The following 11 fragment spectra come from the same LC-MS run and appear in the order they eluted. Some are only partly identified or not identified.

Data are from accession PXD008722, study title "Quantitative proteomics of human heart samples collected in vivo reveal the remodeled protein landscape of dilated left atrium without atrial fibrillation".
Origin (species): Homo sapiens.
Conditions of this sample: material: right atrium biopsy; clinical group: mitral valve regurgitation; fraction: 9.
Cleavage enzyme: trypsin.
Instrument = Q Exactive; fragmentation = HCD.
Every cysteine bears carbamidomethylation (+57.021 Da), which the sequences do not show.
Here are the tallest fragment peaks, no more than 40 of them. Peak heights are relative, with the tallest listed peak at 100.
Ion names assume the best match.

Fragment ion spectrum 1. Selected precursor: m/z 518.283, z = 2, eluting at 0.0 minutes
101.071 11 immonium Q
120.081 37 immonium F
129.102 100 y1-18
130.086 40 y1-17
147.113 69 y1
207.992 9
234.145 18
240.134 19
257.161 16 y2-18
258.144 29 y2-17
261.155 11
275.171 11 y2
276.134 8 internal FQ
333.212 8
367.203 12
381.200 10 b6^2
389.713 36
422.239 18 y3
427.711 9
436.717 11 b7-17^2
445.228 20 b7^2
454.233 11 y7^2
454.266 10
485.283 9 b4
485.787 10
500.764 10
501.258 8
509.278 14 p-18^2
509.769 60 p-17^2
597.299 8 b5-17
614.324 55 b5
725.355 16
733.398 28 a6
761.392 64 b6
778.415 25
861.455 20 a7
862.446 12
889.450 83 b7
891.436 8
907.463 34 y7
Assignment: KREAEFQK
Assignment confidence: 99%

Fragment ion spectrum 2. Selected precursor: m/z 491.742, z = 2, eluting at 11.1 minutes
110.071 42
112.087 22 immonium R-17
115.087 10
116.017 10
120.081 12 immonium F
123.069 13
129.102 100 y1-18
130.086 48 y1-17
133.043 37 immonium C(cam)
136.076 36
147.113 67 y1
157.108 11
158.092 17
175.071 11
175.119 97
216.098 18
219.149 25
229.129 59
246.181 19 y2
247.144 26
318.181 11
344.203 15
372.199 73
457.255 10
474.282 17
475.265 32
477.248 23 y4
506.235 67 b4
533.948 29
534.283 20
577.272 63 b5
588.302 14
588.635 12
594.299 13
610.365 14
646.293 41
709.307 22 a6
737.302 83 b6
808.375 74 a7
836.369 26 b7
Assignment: RSFDACVK
Assignment confidence: 99%

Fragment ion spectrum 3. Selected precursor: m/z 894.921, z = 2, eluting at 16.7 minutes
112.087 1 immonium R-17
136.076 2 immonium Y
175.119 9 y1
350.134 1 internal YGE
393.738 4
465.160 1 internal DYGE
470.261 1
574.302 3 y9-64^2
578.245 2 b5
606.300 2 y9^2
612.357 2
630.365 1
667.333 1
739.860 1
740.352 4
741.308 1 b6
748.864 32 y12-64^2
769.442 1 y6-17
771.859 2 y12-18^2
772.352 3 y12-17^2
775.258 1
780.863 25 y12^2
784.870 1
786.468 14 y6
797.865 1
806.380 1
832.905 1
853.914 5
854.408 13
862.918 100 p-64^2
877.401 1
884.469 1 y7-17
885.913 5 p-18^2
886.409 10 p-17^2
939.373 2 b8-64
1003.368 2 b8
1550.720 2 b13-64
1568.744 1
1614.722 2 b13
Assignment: IDYGEYM[+15.9949]DKNNVRR
Assignment confidence: 90%

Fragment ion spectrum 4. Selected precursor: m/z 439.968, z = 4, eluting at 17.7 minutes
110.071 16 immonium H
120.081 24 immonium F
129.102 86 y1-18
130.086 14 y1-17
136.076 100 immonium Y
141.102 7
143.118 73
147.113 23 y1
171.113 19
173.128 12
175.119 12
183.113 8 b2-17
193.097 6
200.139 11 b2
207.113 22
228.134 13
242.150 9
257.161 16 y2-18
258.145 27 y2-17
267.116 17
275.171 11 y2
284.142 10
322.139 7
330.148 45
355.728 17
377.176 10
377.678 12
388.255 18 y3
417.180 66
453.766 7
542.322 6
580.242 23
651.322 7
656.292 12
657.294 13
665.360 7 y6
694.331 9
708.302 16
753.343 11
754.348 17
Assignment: KALSNM[+15.9949]M[+15.9949]HFGGYIQK
Assignment confidence: 90%

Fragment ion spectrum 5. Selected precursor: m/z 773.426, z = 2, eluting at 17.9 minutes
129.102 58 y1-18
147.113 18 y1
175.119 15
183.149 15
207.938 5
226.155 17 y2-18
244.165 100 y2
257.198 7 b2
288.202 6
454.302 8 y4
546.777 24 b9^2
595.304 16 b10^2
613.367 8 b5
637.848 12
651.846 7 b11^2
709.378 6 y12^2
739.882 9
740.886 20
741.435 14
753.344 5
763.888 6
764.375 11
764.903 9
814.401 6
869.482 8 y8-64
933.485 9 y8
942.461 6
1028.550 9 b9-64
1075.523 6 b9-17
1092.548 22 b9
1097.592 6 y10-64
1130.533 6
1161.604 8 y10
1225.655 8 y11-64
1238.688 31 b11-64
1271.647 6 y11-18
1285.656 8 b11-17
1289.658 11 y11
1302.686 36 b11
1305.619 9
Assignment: KKQEVFM[+15.9949]ANPIPK
Assignment confidence: 99%

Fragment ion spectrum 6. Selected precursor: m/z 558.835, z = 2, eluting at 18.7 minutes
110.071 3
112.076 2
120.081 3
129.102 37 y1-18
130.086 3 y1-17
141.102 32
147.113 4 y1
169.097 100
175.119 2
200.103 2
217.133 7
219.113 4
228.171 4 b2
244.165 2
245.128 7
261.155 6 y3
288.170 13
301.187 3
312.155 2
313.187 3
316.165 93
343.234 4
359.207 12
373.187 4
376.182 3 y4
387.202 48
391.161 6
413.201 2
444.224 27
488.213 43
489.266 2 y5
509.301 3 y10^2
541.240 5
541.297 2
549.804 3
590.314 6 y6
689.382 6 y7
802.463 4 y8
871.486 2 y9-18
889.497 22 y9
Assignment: VKSIVTLDGGK
Assignment confidence: 90%

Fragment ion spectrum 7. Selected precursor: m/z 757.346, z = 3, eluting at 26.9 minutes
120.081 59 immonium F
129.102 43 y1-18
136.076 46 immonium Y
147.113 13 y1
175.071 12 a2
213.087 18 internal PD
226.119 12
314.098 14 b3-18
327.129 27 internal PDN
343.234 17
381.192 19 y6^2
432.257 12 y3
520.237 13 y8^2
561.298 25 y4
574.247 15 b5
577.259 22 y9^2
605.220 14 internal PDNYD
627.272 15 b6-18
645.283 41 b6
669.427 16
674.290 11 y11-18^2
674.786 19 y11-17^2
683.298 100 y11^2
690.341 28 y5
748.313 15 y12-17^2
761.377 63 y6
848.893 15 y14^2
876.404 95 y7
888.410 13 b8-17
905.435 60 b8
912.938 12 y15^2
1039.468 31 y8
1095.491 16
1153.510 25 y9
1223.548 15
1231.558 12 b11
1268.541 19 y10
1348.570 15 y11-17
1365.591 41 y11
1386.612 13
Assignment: DSENKAIFPDNYDAEEREK
Assignment confidence: 99%

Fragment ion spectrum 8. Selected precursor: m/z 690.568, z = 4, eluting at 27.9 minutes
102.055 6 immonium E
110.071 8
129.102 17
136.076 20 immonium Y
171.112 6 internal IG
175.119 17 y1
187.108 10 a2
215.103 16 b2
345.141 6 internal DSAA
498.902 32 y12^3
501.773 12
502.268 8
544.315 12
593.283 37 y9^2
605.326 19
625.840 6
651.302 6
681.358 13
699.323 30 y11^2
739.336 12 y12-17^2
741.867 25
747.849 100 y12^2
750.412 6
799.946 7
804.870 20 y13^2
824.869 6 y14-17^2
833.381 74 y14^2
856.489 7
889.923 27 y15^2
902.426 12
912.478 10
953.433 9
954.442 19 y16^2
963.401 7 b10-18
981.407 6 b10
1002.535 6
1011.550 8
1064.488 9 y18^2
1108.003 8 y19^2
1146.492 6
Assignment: VDSAATSGYEIGNPPDYRGQSCMKR
Assignment confidence: 90%

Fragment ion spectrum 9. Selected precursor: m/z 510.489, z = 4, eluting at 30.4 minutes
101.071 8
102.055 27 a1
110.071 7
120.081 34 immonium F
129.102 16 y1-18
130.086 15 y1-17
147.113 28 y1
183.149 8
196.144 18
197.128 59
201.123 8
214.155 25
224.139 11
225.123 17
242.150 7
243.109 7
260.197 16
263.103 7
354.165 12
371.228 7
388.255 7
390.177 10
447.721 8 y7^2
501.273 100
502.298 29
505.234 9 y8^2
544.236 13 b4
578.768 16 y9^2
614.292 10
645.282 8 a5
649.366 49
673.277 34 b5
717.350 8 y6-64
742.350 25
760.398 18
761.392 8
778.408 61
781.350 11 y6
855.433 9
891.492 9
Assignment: EREEEPLFDIDSEM[+15.9949]RK
Assignment confidence: 90%

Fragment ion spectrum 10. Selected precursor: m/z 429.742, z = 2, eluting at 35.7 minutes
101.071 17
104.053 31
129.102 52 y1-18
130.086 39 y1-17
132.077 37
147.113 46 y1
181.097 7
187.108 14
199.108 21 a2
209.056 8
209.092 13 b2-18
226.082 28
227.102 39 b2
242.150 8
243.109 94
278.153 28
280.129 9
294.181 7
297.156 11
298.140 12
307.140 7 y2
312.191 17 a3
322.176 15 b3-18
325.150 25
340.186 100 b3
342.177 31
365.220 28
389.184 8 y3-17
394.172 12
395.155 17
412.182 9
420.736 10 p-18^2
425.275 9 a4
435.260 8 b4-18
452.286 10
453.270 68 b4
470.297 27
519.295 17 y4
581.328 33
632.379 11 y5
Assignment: PEIIVCK
Assignment confidence: 40%
Runners-up: PIEIVCK (confidence 35%)
Two adjacent residues could be the other way round.

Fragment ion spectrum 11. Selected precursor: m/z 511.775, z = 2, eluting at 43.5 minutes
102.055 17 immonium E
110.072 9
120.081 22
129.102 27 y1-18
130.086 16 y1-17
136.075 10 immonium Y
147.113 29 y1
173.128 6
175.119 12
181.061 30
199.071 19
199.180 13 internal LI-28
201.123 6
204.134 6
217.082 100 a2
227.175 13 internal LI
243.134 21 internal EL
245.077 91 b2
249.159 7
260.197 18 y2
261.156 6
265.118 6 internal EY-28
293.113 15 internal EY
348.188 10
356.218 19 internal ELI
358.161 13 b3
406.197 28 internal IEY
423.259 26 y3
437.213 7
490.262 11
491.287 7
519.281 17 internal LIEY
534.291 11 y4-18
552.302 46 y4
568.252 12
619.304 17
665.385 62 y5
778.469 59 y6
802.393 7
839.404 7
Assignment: DELIEYIK
Assignment confidence: 99%